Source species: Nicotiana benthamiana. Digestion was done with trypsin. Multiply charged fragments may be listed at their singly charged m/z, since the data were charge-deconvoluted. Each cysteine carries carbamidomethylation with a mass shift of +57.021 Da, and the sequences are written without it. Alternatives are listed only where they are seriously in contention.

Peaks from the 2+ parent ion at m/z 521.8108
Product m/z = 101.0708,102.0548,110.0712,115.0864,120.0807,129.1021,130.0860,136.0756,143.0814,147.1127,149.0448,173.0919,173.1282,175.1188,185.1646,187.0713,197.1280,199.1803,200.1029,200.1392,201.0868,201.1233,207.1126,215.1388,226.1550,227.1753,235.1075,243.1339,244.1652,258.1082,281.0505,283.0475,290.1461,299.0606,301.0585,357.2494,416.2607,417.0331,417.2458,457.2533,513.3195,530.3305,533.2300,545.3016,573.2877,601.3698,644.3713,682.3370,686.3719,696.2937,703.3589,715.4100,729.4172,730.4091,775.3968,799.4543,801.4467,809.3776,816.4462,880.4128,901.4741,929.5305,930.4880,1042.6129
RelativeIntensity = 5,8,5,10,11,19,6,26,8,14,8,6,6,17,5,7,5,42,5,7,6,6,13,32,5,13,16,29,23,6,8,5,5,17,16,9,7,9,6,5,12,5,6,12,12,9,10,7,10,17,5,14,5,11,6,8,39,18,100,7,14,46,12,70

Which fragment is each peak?
y1 +K: 147.1127
y2 +P: 244.1652
y3 +L: 357.2494
y6 +KED: 729.4172
y7 +S: 816.4462
y8 +L: 929.5305
b2 +IL: 227.1753
b6: 686.3719
b7 +L: 799.4543
y1-H2O: 129.1021
y1-NH3: 130.0860
y2-H2O: 226.1550
a2: 199.1803
p: 1042.6129
immonium E: 102.0548

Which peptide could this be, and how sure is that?
ILSKEDLPK 99%

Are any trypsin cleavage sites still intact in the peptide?
1: after K4.

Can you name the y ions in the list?
y1, y2, y3, y6, y7 and y8.

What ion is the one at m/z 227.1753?
m/z 227.1753 is identified as b2, representing the first 2 residues (IL), charge 1+.

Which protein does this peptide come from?
KH domain-containing protein At4g18375 (LOC104215751, A0A1U7V720, Nicotiana sylvestris), residues 403 to 411; number of other genes with the same peptide: 2.